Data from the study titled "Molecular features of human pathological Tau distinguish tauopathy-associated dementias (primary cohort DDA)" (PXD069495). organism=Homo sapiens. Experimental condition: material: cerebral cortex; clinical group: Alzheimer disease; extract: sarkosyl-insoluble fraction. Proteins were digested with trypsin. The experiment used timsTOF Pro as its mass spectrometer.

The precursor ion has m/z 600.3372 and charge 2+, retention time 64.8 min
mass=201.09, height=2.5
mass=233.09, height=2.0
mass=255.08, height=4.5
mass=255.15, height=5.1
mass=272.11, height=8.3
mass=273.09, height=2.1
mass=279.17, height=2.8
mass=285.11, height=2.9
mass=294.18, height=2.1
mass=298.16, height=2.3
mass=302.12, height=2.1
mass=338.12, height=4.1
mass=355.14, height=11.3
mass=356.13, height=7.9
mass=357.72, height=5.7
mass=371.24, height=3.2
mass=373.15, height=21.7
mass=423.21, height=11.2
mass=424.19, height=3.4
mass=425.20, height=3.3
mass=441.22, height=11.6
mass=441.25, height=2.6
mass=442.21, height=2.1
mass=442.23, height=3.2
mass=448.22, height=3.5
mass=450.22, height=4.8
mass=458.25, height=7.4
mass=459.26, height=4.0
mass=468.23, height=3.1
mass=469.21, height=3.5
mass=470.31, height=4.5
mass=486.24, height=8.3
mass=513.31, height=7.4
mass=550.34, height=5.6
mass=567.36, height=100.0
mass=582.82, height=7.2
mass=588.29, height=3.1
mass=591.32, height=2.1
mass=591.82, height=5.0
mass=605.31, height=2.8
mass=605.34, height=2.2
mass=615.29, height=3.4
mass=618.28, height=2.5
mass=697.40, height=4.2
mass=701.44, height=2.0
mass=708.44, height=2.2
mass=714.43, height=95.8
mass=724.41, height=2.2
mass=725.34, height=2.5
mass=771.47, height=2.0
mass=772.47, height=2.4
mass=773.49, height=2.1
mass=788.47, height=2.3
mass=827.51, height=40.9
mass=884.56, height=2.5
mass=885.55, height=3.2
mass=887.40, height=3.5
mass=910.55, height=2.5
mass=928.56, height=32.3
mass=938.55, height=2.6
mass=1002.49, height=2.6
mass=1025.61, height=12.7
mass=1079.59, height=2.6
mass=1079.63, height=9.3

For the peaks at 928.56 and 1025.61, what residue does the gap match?
The residue mass of proline (P) is 97.05, which matches the gap of 97.05.

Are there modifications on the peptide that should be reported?
Yes. Modification list: propionamide on C1.

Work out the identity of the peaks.
y2-NH3 at 255.15, b2 at 272.11, b3-H2O at 355.14, y6++ at 357.72, y3 at 371.24, b3 at 373.15, a4 at 458.25, int(PTIF) at 459.26, b4-H2O at 468.23, y4 at 470.31, b4 at 486.24, y9++ at 513.31, y5-NH3 at 550.34, y5 at 567.36, precursor-NH3++ at 591.82, b5-H2O at 615.29, y6-NH3 at 697.40, y6 at 714.43, y7 at 827.51, y8-H2O at 910.55, y8 at 928.56, y9 at 1025.61

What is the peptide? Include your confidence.
C(pam)PTIFPVVPR (confidence 99%)

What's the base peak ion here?
The signal at m/z 567.36 is annotated y5: the last 5 residues (PVVPR), charge 1+.